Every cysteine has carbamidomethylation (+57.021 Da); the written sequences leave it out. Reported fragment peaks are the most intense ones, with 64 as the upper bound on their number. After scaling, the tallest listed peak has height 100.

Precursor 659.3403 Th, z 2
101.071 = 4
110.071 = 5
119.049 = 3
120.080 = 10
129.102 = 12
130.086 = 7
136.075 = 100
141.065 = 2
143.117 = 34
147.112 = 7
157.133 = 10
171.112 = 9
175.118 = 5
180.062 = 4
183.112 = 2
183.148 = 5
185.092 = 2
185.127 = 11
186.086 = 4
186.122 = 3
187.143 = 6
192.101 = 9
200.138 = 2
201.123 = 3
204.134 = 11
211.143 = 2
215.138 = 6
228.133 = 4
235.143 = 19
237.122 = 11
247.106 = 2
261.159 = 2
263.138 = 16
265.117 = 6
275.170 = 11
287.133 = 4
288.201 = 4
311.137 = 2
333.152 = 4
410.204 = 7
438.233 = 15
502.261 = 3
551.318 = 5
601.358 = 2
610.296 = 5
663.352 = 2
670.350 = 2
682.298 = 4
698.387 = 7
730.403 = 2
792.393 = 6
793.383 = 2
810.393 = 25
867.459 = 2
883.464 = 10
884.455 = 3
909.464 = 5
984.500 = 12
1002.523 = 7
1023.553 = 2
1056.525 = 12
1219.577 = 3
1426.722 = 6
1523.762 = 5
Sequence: GIYTGQFIYAGK
Match probability: 0.90
PTMs: none
Monoisotopic mass: 1316.6765 Da
Share of listed intensity explained: 54%
Cleavages seen: 8 of 11
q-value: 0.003
Measured neutral mass: 1316.666 Da
Stretches of unproven order: G1-I2, Y3-T4, G5-Q6
Ion assignments: {"immonium Y": 136.08, "a2": 143.12, "y4": 438.23, "y1-H2O": 129.10, "y2": 204.13, "y3": 275.17, "internal-YT-CO": 237.12, "y8": 883.46, "immonium F": 120.08, "b2": 171.11, "y1": 147.11, "y6": 698.39, "y1-NH3": 130.09, "internal-YT": 265.12, "y5": 551.32, "internal-TGQ": 287.13, "internal-GQF": 333.15, "internal-GQ": 186.09, "immonium Q": 101.07, "y2-H2O": 186.12, "internal-FI": 261.16, "internal-YT-H2O": 247.11}

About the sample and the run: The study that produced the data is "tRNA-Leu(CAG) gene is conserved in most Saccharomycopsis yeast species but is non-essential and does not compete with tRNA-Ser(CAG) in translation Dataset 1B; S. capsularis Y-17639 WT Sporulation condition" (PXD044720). Sample: Saccharomycopsis capsularis. Recorded for this sample: strain: Y-17639; genotype: wild type; material: cells; medium: YM agar; time: 24 days; condition: sporulation. Proteolysis: trypsin. Mass spectrometer: Q Exactive. Fragment peaks have been charge-reduced to 1+ wherever their charge could be determined.